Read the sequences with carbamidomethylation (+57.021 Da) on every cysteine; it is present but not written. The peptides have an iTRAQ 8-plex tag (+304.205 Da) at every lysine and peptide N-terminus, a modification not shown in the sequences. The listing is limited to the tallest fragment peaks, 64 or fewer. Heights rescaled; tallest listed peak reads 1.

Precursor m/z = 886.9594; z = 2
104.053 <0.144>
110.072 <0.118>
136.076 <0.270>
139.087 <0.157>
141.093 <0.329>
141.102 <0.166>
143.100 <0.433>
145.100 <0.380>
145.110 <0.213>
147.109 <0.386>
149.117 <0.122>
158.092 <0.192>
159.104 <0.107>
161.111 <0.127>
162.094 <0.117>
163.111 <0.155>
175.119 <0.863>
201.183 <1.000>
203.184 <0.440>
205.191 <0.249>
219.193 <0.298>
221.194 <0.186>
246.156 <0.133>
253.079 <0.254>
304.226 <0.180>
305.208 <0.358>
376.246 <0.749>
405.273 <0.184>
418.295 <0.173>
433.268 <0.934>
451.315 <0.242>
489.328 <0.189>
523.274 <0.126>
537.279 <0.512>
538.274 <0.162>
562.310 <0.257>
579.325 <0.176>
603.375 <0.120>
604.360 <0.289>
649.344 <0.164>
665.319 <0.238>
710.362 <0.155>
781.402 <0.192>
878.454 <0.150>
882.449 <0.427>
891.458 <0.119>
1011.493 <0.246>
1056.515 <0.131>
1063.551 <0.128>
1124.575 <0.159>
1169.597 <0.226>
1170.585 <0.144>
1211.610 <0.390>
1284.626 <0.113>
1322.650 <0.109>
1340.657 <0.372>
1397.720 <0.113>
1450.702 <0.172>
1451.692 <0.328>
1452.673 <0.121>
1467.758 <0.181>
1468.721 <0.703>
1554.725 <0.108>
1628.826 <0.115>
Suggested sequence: QQ(+0.98)SLETAMSFVAR [firm, 99%]
Molecular formula: C69[13C]7H125N20[15N]O25S
Precursor mass error: -2.2 ppm
Matched intensity: 33%
Backbone bonds with an ion: 10 of 12
From protein: Collagen alpha-3(VI) chain (COL6A3, P12111)
Location: 2484-2496
Observed mass: 1771.904 Da
Annotated peaks: 104.053 is M immonium, 158.092 is y(1)-NH3, 175.119 is y(1), 246.156 is y(2), 405.273 is a(1), 433.268 is b(1), 562.310 is b(2), 579.325 is y(5), 649.344 is b(3), 710.362 is y(6), 781.402 is y(7), 878.454 is precursor-NH3²⁺, 882.449 is y(8), 891.458 is b(5), 1011.493 is y(9), 1063.551 is b(7), 1124.575 is y(10), 1211.610 is y(11), 1322.650 is y(12)-H2O, 1340.657 is y(12)

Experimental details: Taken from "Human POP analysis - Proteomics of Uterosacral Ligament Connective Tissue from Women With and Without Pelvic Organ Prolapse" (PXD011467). Sample species: Homo sapiens. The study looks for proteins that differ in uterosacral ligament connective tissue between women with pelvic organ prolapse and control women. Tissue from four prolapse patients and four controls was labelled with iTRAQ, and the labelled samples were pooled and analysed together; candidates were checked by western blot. Sample details: material: uterosacral ligament connective tissue. The protease used was trypsin. These spectra were measured on Q Exactive.